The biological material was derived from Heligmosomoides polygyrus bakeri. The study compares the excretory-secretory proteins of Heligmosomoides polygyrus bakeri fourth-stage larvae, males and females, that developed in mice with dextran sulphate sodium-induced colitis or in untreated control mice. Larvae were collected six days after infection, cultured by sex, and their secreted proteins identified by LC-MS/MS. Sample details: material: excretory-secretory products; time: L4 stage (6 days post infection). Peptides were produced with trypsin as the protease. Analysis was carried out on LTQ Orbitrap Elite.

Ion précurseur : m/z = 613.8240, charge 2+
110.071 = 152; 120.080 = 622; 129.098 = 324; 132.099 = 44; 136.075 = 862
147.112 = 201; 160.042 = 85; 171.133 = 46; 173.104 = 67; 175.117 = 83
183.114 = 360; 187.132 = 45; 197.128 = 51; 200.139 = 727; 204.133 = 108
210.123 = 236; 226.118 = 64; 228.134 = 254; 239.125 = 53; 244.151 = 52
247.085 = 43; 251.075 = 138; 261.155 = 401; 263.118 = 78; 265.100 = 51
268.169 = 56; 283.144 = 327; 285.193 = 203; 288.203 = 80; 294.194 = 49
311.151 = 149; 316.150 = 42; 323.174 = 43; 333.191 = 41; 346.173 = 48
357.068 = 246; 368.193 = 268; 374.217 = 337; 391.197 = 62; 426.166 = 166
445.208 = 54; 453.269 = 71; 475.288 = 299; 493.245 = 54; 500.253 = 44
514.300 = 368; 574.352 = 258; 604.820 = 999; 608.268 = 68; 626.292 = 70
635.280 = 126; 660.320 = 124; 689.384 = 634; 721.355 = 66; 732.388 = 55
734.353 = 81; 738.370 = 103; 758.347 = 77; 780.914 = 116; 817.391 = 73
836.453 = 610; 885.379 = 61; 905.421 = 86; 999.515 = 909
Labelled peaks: imm. F at 120.080, imm. Y at 136.075, y(1) at 147.112, a(2) at 200.139, y(2) at 204.133, b(2)-H2O at 210.123, b(2) at 228.134, y(3) at 261.155, int(DVT) at 316.150, b(3) at 391.197, int(YFD) at 426.166, y(5) at 475.288, y(9) 2+ at 500.253, y(6) at 574.352, parent-H2O 2+ at 604.820, b(5)-H2O at 635.280, y(7) at 689.384, b(6)-H2O at 734.353, y(8) at 836.453, y(9) at 999.515
Matches:
1. QVYFDVTIGGK | 99%
Intensity explained: 60%; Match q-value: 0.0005; Source protein: Peptidyl-prolyl cis-trans isomerase (HPBE_LOCUS18682, A0A183G9Q2); Position in protein: 27-37; Neutral mass: 1225.633 Da